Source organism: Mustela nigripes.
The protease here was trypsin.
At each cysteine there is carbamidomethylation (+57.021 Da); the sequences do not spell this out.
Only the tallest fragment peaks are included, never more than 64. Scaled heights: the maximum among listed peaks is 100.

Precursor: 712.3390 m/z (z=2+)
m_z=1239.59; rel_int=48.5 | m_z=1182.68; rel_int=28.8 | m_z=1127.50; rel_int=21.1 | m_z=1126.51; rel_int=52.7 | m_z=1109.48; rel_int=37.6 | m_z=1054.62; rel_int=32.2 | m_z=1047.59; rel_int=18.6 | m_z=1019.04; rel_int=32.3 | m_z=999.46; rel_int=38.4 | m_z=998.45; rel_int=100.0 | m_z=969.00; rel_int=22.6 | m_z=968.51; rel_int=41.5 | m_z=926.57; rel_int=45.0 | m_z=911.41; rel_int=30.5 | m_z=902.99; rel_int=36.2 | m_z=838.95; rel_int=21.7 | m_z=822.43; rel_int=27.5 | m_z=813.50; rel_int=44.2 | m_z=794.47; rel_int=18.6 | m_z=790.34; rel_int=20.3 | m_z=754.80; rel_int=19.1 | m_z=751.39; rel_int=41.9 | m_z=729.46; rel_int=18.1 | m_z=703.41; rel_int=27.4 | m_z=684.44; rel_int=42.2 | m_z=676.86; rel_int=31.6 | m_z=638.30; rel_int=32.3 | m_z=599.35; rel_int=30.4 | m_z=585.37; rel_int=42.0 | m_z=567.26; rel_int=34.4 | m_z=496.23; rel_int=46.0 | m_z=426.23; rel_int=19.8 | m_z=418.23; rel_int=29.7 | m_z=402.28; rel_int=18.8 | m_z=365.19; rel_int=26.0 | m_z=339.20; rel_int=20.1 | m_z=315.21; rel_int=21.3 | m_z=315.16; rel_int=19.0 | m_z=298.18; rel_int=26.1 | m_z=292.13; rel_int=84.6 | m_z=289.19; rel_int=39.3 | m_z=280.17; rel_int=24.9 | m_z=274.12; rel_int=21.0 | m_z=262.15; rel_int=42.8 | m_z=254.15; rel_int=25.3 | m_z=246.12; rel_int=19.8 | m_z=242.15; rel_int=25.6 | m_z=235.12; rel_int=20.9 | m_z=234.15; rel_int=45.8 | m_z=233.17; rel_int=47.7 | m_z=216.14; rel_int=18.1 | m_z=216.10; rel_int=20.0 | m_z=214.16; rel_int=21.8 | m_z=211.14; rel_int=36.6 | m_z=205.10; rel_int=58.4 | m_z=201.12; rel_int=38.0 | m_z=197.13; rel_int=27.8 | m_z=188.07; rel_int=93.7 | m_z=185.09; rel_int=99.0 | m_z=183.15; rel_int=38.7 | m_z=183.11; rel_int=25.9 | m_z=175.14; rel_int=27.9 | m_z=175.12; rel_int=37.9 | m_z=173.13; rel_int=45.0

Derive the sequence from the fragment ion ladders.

For the precursor at m/z 712.3390 in charge state 2+, the neutral mass is 1422.663 Da.

y ions read from the C-terminal end; the starting point is water plus a proton (19.018):
y2 234.15: +215.13 = a gap, perhaps K + S
y3 365.19: +131.04 = M
y4 496.23: +131.04 = M
y5 567.26: +71.03 = A
y6 638.30: +71.04 = A
y7 751.39: +113.09 = L/I
y8 911.41: +160.02 = C(+57.02)
y9 998.45: +87.04 = S
y10 1126.51: +128.06 = Q
y11 1239.59: +113.08 = L/I
From the final y ion to the full peptide (MH+): 184.08 = a gap, perhaps P + S

b series, reading in from the N-terminus, initial value a proton (1.007):
b2 185.09: +184.08 = a gap, perhaps P + S
b3 298.18: +113.09 = L/I
b4 426.23: +128.05 = Q

These steps get as far as [184.08 Da]LQSCLAAMM[215.13 Da], leaving the gaps open. Each L may be isoleucine.

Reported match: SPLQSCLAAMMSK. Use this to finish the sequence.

- SP: calculated 184.085, observed 184.08
- SK: calculated 215.127, observed 215.13
Whole peptide: calculated 1422.667 Da, measured 1422.663.

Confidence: 0.99
Assigned peaks:
185.09 → b2
216.14 → y2-H2O
234.15 → y2
274.12 → internal AAM
280.17 → b3-H2O
298.18 → b3
339.20 → internal PLQ
365.19 → y3
426.23 → b4
496.23 → y4
567.26 → y5
638.30 → y6
751.39 → y7
911.41 → y8
998.45 → y9
1109.48 → y10-NH3
1126.51 → y10
1239.59 → y11